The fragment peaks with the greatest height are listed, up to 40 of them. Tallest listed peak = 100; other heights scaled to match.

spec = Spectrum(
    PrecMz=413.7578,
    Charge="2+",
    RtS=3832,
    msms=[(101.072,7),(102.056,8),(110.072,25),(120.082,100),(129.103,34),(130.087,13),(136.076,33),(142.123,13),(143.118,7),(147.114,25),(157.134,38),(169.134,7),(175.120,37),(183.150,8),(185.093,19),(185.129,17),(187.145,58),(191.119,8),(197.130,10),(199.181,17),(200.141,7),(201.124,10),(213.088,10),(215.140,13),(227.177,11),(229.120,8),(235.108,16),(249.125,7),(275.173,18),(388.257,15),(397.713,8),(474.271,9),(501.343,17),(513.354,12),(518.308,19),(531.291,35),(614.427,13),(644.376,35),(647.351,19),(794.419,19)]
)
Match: DPLLLGAK
Match probability: 0.99
Elemental formula: C38H67N9O11
Mass error: +6.1 ppm
Matched intensity: 23%
Backbone bonds with an ion: 5 of 7
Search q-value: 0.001
Source protein: Dip5p (DIP5, A0A1D8PCR4)
Organism: Candida albicans
Measured neutral mass: 825.501 Da
Order not shown by the fragments: D1-P2, G6-A7
Identified fragments: 147.114: y1+; 275.173: y3+; 388.257: y4+; 501.343: y5+; 614.427: y6+; 213.088: b2+; 129.103: y1-H2O+; 130.087: y1-NH3+; 200.141: y2-H2O+; 201.124: y2-NH3+; 185.093: a2+

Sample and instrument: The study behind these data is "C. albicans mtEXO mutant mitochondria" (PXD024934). The material is from Candida albicans. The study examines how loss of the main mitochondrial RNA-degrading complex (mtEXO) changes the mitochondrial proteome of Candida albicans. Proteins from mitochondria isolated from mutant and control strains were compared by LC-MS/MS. Protease used: trypsin. Precursors were fragmented using HCD; instrument: LTQ Orbitrap Elite.